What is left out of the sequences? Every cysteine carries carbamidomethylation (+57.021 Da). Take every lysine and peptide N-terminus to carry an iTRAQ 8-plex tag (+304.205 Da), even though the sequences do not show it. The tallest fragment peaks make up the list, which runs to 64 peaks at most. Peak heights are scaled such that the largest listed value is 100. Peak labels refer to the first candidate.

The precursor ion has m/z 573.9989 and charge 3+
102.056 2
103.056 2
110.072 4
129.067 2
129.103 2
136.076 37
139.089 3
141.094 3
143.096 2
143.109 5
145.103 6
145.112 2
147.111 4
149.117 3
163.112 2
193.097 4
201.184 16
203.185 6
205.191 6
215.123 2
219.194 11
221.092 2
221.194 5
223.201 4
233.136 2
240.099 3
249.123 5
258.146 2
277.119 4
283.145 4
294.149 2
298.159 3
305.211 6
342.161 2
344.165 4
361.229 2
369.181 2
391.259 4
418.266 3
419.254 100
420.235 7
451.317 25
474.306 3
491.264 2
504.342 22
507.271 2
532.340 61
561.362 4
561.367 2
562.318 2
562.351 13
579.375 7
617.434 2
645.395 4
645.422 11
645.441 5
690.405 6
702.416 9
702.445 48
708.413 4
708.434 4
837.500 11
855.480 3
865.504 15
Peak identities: {"451.317": "y1 +K", "579.375": "y2 +Q", "708.413": "y3 +E", "855.480": "y4 +F", "419.254": "b1 +N", "532.340": "b2 +I", "645.422": "b3 +I", "702.445": "b4 +G", "865.504": "b5 +Y", "561.367": "y2-H2O", "562.351": "y2-NH3", "690.405": "y3-H2O", "391.259": "a1", "504.342": "a2", "617.434": "a3", "193.097": "int GY-CO", "221.092": "int GY", "249.123": "int FE-CO", "277.119": "int FE", "102.056": "imm. E", "136.076": "imm. Y", "305.211": "whole tag"}
Ranking: {"NIIGYFEQK": "99%"}
Modifications: only the fixed ones
Calculated monoisotopic mass: 1718.9817 Da
Precursor mass error: -4.0 ppm
Matched intensity: 69%
Cleavages seen: 8 of 8
From protein: Endoplasmic reticulum protein 44 (ERP44, A0ABI7X669)
Position in protein: 241-249
Order not fixed by the main ion series: none

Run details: Sample origin: Felis catus. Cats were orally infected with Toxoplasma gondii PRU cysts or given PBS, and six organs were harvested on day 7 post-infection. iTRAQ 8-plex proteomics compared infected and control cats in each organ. Peptides were produced with trypsin as the protease. What were the spectra measured on? TripleTOF 5600.